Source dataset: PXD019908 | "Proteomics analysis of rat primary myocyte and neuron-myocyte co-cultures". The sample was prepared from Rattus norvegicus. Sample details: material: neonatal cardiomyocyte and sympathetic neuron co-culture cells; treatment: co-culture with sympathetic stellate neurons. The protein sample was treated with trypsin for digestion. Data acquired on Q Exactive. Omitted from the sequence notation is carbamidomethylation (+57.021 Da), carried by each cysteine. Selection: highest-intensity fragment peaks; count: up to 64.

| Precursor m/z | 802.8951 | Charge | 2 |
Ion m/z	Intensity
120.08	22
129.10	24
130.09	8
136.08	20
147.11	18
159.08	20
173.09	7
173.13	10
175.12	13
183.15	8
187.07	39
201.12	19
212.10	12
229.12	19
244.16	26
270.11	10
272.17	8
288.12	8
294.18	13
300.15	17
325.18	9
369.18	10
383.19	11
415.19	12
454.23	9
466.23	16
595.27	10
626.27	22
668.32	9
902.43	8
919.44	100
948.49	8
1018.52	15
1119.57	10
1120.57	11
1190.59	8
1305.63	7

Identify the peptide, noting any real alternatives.
GELDATVPNLEGDFK
Confidence: 99%

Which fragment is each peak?
919.44 → y8
187.07 → b2
129.10 → y1-H2O
626.27 → PNLEGD internal
120.08 → immonium F
159.08 → a2
229.12 → LD internal
201.12 → TV internal
147.11 → y1
300.15 → b3
466.23 → y4
1018.52 → y9
294.18 → y2
415.19 → b4
212.10 → PN internal
1120.57 → y10 isotope
1119.57 → y10
270.11 → DAT-H2O internal
173.13 → TV-CO internal
595.27 → y5
454.23 → PNLE internal
668.32 → b7-H2O
1190.59 → y11
130.09 → y1-NH3
288.12 → DAT internal
902.43 → y8-NH3
1305.63 → y12
173.09 → AT internal

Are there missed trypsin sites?
Zero.